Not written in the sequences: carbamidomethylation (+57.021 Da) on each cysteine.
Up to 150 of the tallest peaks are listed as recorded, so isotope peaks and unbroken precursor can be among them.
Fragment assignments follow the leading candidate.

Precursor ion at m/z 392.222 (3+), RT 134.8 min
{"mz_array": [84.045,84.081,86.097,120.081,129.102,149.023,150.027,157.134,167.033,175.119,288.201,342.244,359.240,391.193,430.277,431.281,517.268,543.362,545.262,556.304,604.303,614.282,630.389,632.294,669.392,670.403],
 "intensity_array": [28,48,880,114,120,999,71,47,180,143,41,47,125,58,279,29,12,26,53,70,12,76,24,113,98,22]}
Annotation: 175.12: y_1 +R, 288.20: y_2 +I, 359.24: y_3 +A, 430.28: y_4 +A, 543.36: y_5 +L, 630.39: y_6 +S, 545.26: b_4, 632.29: b_5 +S, 614.28: b_5-H2O, 517.27: a_4, 604.30: a_5, 86.10: L/I immonium, 431.28: y_4 isotope
Call: RMWASLAAIR
ID confidence: firm
Close rivals: none in contention
Theoretical neutral mass: 1173.6441 Da
Share of listed intensity explained: 49%
Source protein: AB hydrolase-1 domain-containing protein (PP_3404, Q88HF5)
Taxon: Pseudomonas putida
Observed mass: 1173.644 Da
Order not shown by the fragments: R1-A4

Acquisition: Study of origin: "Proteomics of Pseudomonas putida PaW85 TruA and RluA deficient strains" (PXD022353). The sample material stems from Pseudomonas putida KT2440. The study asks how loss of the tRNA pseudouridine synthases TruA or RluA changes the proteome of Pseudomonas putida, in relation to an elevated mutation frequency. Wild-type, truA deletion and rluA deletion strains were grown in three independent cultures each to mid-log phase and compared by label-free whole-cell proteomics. The sample: strain: PaW85 (KT2440 isogenic); material: whole cells; genotype: rluA deletion; medium: M9 glucose + casamino acids; time: mid-log phase. Proteins were proteolysed with trypsin. These spectra were measured on LTQ Orbitrap XL.